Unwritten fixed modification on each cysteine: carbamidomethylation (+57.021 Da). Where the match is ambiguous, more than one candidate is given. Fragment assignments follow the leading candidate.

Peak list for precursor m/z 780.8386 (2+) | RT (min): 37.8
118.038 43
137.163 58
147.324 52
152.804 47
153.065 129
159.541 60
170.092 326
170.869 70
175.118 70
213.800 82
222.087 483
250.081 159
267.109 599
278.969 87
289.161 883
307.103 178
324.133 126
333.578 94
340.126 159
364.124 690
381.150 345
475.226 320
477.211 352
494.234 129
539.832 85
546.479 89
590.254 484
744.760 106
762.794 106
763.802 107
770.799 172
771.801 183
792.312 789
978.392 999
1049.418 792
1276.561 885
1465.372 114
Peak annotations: y_1 = 175.118, y_3 = 289.161, y_5 = 475.226, y_6 = 590.254, y_8 = 792.312, y_9 = 978.392, y_10 = 1049.418, y_13 = 1276.561, b_2-H2O = 267.109, b_3-H2O = 324.133, b_4-H2O = 381.150, b_5-H2O = 494.234
Possible peptides:
1. [+42.0106]-QNGGLAWSDDADGGR | 99%
PTMs: acetylation on the N-terminus
Formula: C63H93N21O26
Cleavages seen: 8 of 14
Protein match: AT-rich interactive domain-containing protein 3B (ARID3B, Q8IVW6)
Location: 184-198
Species: Homo sapiens
Residues whose order the peaks leave open: Q1-N2, G3-L5, S8-D9, A11-D12

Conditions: Derived from Homo sapiens. Protein cleavage by trypsin. Note that fragmentation was by HCD.